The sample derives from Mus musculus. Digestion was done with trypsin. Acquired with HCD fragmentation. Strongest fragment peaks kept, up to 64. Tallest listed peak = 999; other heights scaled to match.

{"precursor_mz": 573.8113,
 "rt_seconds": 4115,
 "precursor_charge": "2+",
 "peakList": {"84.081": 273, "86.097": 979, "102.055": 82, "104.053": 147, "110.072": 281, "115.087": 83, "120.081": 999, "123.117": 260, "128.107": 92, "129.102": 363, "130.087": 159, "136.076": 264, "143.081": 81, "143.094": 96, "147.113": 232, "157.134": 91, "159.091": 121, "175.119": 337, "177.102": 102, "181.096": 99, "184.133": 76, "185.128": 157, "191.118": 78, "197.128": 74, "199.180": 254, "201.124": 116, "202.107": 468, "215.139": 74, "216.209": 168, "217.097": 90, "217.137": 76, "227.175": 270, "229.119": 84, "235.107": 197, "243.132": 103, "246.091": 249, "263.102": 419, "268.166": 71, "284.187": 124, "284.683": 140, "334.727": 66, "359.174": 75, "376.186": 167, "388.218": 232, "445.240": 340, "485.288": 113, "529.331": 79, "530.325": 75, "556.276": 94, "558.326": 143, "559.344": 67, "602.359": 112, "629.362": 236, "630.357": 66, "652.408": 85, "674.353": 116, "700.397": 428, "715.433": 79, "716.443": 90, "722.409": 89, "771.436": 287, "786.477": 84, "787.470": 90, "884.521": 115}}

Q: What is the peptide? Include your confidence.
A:
* FDLAAALGPGSK | 0.99

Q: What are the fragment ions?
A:
- immonium K-NH3, 84.081
- immonium L/I, 86.097
- internal AA-CO, 115.087
- immonium F, 120.081
- y1-H2O, 129.102
- y1-NH3, 130.087
- internal AA, 143.081
- y1, 147.113
- internal LA-CO, 157.134
- internal LA, 185.128
- internal DL-CO, 201.124
- internal DL, 229.119
- a2, 235.107
- b2, 263.102
- internal LGP, 268.166
- b3, 376.186
- y4, 388.218
- y5, 445.240
- y6, 558.326
- y7, 629.362
- y8, 700.397
- y9, 771.436
- y10, 884.521

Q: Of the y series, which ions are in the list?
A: y1, y4, y5, y6, y7, y8, y9 and y10.

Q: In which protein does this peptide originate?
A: RIKEN cDNA 2200002D01 gene (2200002D01Rik, Q9D809), residues 3 to 14; the same sequence is also encoded elsewhere (other genes: 1).